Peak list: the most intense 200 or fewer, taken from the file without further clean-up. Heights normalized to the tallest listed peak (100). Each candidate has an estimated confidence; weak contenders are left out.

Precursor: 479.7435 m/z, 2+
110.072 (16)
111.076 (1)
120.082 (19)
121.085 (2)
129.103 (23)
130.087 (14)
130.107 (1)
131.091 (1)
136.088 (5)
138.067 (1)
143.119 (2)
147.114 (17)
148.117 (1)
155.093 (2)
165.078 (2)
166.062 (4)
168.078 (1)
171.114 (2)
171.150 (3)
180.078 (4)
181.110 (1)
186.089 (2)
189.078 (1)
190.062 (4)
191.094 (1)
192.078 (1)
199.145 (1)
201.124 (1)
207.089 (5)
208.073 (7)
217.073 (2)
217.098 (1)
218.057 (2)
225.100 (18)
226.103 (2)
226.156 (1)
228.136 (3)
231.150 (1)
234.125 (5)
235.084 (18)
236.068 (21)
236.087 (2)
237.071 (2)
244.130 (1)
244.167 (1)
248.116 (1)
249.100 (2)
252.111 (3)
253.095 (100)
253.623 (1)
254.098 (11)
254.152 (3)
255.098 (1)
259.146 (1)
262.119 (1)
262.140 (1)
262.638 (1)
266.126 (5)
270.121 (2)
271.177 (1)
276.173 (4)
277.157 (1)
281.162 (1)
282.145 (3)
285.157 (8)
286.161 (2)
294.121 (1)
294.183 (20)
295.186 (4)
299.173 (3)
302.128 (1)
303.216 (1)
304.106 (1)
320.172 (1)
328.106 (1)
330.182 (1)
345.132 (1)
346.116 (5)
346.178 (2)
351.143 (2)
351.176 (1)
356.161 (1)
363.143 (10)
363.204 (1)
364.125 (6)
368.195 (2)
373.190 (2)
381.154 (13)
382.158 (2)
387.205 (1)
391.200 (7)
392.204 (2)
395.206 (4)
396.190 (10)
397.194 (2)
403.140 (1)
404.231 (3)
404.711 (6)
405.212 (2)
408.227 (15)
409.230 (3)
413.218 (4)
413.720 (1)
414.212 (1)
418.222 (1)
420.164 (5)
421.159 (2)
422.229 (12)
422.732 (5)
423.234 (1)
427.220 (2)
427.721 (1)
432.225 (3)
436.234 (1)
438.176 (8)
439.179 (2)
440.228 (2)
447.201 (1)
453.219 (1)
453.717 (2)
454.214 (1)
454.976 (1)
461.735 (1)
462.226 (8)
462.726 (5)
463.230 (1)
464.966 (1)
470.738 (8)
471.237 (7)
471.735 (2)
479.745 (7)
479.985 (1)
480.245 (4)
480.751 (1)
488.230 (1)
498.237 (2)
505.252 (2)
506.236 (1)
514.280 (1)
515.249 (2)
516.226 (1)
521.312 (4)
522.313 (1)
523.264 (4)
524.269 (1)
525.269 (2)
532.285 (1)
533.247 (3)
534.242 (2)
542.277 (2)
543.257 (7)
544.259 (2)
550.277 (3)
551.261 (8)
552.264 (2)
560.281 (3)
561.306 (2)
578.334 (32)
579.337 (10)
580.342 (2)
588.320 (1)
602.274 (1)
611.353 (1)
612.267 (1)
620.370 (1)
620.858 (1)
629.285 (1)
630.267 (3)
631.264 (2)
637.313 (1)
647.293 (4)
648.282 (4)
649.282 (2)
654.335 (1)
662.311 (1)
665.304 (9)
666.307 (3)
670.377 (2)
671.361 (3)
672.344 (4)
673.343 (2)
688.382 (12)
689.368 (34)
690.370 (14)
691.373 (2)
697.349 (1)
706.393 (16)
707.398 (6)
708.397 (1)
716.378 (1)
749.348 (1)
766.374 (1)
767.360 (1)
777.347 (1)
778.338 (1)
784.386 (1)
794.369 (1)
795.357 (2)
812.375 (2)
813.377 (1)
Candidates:
#1 DHQGINFK | 99%
Mods: none | Error: +5.9 ppm | Intensity explained: 70% | Protein: Paired amphipathic helix protein Sin3a (SIN3A, Q96ST3) | Position in protein: 730-737 | Neutral mass: 957.472 Da
Annotated peaks:
mz,ion
147.114,y_1 +K
294.183,y_2 +F
408.227,y_3 +N
521.312,y_4 +I
578.334,y_5 +G
706.393,y_6 +Q
422.229,y_7^2 +H
253.095,b_2 +DH
381.154,b_3 +Q
438.176,b_4 +G
551.261,b_5 +I
665.304,b_6 +N
812.375,b_7 +F
129.103,y_1-18
130.087,y_1-17
276.173,y_2-18
277.157,y_2-17
391.200,y_3-17
561.306,y_5-17
689.368,y_6-17
235.084,b_2-18
363.143,b_3-18
364.125,b_3-17
420.164,b_4-18
533.247,b_5-18
647.293,b_6-18
648.282,b_6-17
794.369,b_7-18
225.100,a_2
523.264,a_5
637.313,a_6
470.738,p-18^2
479.745,p^2
143.119,int(GI-28)
171.114,int(GI)
186.089,int(QG)
228.136,int(IN)
234.125,int(NF-28)
262.119,int(NF)
266.126,int(HQ)
285.157,int(GIN)
299.173,int(QGI)
413.218,int(QGIN)
432.225,int(GINF)
436.234,int(HQGI)
110.072,H immonium
120.082,F immonium
111.076,H immonium isotope
121.085,F immonium isotope
130.107,y_1-18 isotope
131.091,y_1-17 isotope
148.117,y_1 isotope
226.103,a_2 isotope
236.087,b_2-18 isotope
254.098,b_2 isotope
255.098,b_2 2nd isotope
286.161,int(GIN) isotope
295.186,y_2 isotope
382.158,b_3 isotope
392.204,y_3-17 isotope
409.230,y_3 isotope
422.732,y_7^2 isotope
423.234,y_7^2 2nd isotope
439.179,b_4 isotope
471.237,p-18^2 isotope
471.735,p-18^2 2nd isotope
480.245,p^2 isotope
480.751,p^2 2nd isotope
522.313,y_4 isotope
524.269,a_5 isotope
552.264,b_5 isotope
579.337,y_5 isotope
580.342,y_5 2nd isotope
649.282,b_6-17 isotope
666.307,b_6 isotope
690.370,y_6-17 isotope
691.373,y_6-17 2nd isotope
707.398,y_6 isotope
708.397,y_6 2nd isotope
813.377,b_7 isotope

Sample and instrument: The biological material was derived from Homo sapiens. How were the ions fragmented? By HCD.